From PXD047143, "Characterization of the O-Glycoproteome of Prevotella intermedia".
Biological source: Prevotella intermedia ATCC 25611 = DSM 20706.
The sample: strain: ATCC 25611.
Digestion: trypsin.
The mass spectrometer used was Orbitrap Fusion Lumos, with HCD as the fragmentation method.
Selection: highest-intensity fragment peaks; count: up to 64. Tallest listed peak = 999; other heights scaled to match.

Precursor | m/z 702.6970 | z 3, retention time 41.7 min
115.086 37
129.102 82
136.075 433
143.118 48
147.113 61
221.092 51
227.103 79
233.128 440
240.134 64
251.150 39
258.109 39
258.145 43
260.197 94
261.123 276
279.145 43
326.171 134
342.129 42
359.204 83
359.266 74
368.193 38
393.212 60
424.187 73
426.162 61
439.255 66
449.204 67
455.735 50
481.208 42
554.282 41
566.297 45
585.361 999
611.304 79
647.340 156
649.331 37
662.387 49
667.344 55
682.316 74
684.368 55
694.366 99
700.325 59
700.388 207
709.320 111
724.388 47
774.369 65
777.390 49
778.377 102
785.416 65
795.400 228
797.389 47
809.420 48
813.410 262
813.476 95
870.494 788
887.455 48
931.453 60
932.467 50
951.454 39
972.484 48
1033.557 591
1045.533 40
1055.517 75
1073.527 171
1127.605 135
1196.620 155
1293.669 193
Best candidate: EKQEQGLPYYGLDPEVLK
Certainty: secure
Calculated mass: 2105.0681 Da
Error: +0.5 ppm
Share of listed intensity explained: 81%
Backbone bonds with an ion: 12 of 17
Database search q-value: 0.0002
Assigned peaks: 129.10 y1-18, 136.08 Y immonium, 147.11 y1, 221.09 internal YG, 227.10 internal PE, 233.13 internal PY-28, 240.13 b2-18, 258.11 internal QE, 258.15 b2, 260.20 y2, 261.12 internal PY, 326.17 internal LDP, 342.13 internal DPE, 359.27 y3, 368.19 b3-18, 424.19 internal PYY, 439.26 internal PEVL, 449.20 internal YGLD, 455.74 b8(2+), 481.21 internal PYYG, 585.36 y5, 647.34 y11(2+), 682.32 b6-18, 700.33 b6, 700.39 y6, 709.32 internal PYYGLD, 785.42 a7, 795.40 b7-18, 813.41 b7, 813.48 y7, 870.49 y8, 1033.56 y9, 1045.53 a9, 1055.52 b9-18, 1073.53 b9, 1196.62 y10, 1293.67 y11